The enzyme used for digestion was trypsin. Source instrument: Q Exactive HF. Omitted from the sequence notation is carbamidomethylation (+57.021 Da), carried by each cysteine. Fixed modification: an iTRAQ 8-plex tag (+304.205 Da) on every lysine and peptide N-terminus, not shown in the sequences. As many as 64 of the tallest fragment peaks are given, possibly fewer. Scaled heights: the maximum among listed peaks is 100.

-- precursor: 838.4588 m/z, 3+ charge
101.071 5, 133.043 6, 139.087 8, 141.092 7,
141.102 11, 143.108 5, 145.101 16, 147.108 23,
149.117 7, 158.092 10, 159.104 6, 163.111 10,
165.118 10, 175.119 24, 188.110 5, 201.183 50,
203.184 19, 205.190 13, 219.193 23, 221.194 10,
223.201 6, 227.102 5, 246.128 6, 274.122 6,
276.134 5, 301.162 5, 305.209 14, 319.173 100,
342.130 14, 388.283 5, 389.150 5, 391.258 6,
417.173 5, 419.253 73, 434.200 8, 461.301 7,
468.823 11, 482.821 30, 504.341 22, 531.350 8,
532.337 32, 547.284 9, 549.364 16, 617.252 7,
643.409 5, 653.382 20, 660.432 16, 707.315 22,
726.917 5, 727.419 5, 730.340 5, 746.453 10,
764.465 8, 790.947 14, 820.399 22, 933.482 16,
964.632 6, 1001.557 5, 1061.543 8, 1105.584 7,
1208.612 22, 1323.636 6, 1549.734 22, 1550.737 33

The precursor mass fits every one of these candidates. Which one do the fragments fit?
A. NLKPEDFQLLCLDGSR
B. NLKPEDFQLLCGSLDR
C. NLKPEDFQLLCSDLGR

Candidate A. b and y ions with a match: 19 for A, 17 for B and 17 for C.

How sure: 0.99
Identified fragments: 101.071 is Imm-Q, 133.043 is Imm-C(cam), 158.092 is y1-NH3, 175.119 is y1, 227.102 is PE internal, 246.128 is LC-CO internal, 274.122 is LC internal, 276.134 is FQ internal, 301.162 is y3-H2O, 319.173 is y3, 342.130 is PED internal, 389.150 is CLD internal, 391.258 is a1, 417.173 is y4-NH3, 419.253 is b1, 434.200 is y4, 482.821 is b3 2+, 504.341 is a2, 531.350 is b4 2+, 532.337 is b2, 547.284 is y5, 653.382 is b6 2+, 707.315 is y6, 726.917 is b7 2+, 727.419 is b7 2+ M+1, 730.340 is PEDFQL internal, 790.947 is b8 2+, 820.399 is y7, 933.482 is y8, 964.632 is b3, 1061.543 is y9, 1208.612 is y10, 1323.636 is y11, 1549.734 is y13, 1550.737 is y13 M+1